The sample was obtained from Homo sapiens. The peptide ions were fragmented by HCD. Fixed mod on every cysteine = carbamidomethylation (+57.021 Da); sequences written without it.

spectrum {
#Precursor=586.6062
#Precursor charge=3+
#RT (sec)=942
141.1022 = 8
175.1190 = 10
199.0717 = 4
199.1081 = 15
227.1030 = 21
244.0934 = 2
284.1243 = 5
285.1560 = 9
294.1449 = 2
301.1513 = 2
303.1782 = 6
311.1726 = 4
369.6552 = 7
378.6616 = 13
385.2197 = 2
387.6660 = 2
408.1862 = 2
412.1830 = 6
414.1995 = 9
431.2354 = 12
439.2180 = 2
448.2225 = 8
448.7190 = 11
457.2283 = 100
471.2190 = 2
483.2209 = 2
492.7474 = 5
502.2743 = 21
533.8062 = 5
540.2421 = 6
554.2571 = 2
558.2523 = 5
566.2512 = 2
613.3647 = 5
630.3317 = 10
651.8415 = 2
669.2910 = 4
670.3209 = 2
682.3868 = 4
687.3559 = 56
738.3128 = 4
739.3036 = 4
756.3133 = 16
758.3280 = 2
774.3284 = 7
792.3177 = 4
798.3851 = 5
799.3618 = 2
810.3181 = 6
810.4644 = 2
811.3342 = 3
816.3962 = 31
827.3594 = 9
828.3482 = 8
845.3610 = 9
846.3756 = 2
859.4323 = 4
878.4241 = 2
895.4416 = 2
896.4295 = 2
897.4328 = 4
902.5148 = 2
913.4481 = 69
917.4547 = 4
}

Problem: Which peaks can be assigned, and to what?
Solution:
mz,ion
175.1190,y1
303.1782,y2
431.2354,y3
502.2743,y4
630.3317,y5
687.3559,y6
816.3962,y7
913.4481,y8
457.2283,y8++
492.7474,y9++
285.1560,b2
414.1995,b3
471.2190,b4
558.2523,b5
774.3284,b7
387.6660,b7++
845.3610,b8
670.3209,y6-NH3
798.3851,y7-H2O
895.4416,y8-H2O
896.4295,y8-NH3
448.2225,y8-H2O++
448.7190,y8-NH3++
540.2421,b5-H2O
669.2910,b6-H2O
756.3133,b7-H2O
378.6616,b7-H2O++
827.3594,b8-H2O
199.1081,internal PE-CO
227.1030,internal PE
244.0934,internal NE
284.1243,internal PEG
412.1830,internal PEGQ
483.2209,internal PEGQA

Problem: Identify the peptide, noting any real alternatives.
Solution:
1. [Acetyl]-KNEGSESAPEGQAQQR: 99%

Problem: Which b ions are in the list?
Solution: b2, b3, b4, b5, b7 and b8.